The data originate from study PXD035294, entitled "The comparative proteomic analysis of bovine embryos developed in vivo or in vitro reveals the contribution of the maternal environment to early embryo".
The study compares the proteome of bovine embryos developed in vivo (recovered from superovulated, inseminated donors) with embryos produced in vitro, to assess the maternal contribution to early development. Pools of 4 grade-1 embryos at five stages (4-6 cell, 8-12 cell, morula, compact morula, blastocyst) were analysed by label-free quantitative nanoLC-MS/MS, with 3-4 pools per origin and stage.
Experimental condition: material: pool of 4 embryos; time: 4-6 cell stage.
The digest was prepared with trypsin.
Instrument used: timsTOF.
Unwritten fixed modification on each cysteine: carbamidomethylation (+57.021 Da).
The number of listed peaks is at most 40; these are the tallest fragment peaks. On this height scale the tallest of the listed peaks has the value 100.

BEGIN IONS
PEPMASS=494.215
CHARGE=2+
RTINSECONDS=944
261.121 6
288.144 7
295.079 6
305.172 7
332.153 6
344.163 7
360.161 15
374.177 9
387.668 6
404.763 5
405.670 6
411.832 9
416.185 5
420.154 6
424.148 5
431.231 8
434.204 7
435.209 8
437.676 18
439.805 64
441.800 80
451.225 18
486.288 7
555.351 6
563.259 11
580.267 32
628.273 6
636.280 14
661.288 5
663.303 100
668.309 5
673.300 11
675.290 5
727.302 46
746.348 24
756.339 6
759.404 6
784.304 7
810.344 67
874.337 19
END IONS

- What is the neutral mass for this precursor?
  In daltons, 986.415, from (m/z − 1.00728) × 2.

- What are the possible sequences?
  IM[+15.9949]M[+15.9949]EFER (firm, 99%)

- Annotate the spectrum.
  261.121 is b2 | 344.163 is b3-CH4SO | 405.670 is y6-CH4SO++ | 424.148 is int M[+15.9949]EF | 434.204 is y3-NH3 | 437.676 is y6++ | 451.225 is y3 | 580.267 is y4 | 663.303 is y5-CH4SO | 727.302 is y5 | 810.344 is y6-CH4SO | 874.337 is y6